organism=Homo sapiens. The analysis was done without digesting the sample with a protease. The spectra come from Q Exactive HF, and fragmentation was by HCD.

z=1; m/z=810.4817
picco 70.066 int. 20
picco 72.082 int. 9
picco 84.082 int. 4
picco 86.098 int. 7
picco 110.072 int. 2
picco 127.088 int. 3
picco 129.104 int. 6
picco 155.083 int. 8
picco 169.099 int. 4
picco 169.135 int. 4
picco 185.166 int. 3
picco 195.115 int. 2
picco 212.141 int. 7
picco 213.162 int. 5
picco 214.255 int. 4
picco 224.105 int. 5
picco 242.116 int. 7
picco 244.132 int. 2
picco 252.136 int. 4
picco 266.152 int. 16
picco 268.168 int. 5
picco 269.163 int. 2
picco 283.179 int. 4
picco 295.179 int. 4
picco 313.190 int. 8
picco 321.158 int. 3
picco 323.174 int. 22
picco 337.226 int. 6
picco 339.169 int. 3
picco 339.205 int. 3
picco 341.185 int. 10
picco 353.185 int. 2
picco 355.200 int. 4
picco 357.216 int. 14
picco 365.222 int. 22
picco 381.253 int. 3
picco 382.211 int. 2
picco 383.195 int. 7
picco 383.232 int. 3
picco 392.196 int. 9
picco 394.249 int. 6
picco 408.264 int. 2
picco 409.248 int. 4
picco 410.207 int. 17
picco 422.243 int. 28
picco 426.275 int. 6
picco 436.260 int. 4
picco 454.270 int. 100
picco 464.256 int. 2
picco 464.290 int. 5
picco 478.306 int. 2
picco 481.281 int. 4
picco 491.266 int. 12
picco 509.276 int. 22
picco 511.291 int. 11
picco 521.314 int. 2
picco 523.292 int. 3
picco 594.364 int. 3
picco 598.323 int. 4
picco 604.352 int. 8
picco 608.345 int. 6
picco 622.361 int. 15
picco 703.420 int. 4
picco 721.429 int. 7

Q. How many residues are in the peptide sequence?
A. Number of residues: 9.

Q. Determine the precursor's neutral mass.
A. The neutral mass is 809.474 Da, from (m/z − 1.00728) × 1.

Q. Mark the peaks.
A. 511.291 y6 | 598.323 y7 | 213.162 b2 | 357.216 b4 | 454.270 b5 | 622.361 b7 | 721.429 b8 | 339.205 b4-H2O | 436.260 b5-H2O | 604.352 b7-H2O | 703.420 b8-H2O | 185.166 a2 | 426.275 a5 | 594.364 a7 | 224.105 SGP-H2O internal | 242.116 SGP internal | 252.136 GPP internal | 266.152 PPA internal | 268.168 PAV internal | 323.174 GPPA internal | 339.169 SGPP internal | 355.200 LSGP internal | 365.222 PPAV internal | 70.066 P immonium | 72.082 V immonium | 86.098 L/I immonium

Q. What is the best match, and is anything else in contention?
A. VLSGPPAVA [confident, 99%]

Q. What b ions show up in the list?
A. b2, b4, b5, b7 and b8.

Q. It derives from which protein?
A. Slit homolog 3 protein (SLIT3, O75094), residues 25 to 33.

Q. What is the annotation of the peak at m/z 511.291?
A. You are looking at y6 at m/z 511.291, which corresponds to the last 6 residues (GPPAVA), charge 1+.

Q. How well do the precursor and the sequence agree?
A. Calculation gives m/z 810.4720, hence an error of +12.0 ppm.